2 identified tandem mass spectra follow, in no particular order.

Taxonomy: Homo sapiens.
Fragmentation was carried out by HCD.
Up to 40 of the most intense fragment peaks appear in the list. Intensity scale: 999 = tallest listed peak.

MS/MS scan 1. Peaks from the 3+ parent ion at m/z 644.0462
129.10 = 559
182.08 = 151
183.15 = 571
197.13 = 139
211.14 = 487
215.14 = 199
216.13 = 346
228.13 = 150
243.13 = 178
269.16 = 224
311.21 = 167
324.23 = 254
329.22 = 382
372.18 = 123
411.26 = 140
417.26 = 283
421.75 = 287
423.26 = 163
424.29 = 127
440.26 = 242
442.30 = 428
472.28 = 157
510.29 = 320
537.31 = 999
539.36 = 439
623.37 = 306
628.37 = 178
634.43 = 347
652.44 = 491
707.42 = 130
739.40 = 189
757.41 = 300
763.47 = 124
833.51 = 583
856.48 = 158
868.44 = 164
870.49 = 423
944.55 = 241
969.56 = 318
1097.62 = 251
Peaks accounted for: 182.08 = y1, 423.26 = y3, 510.29 = y4, 623.37 = y5, 833.51 = y7, 417.26 = y7^2, 129.10 = b2^2, 628.37 = b5, 757.41 = b6, 870.49 = b7, 969.56 = b8, 1097.62 = b9, 944.55 = y8-NH3, 472.28 = y8-H2O^2, 739.40 = b6-H2O, 311.21 = internal ISK-H2O, 324.23 = internal PII, 329.22 = internal ISK, 372.18 = internal ELE, 411.26 = internal PIIS, 442.30 = internal IISK, 539.36 = internal PIISK, 652.44 = internal PIISKL
Peptide call: KKELEEIVQPIISKLY - high
Precursor error: -1.0 ppm

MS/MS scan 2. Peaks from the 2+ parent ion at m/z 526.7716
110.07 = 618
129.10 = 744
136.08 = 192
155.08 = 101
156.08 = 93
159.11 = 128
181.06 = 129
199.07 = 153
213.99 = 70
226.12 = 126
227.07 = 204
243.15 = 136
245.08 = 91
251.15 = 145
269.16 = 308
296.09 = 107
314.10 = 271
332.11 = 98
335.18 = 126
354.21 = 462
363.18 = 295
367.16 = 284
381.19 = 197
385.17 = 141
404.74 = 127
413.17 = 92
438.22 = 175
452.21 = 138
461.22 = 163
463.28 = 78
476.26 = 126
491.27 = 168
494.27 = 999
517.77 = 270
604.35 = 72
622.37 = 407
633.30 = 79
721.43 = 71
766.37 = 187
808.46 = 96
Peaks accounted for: 269.16 = y2, 494.27 = y5, 622.37 = y6, 721.43 = y7, 808.46 = y8, 404.74 = y8^2, 245.08 = b2, 332.11 = b3, 461.22 = b9^2, 251.15 = y2-H2O, 227.07 = b2-H2O, 314.10 = b3-H2O, 413.17 = b4-H2O, 766.37 = b8-H2O, 452.21 = b9-H2O^2, 517.77 = precursor-H2O^2, 155.08 = internal PG, 226.12 = internal PGA, 354.21 = internal KPGA, 363.18 = internal PGAH, 110.07 = immonium H
Peptide call: EDSVKPGAHL - high
Precursor error: -1.1 ppm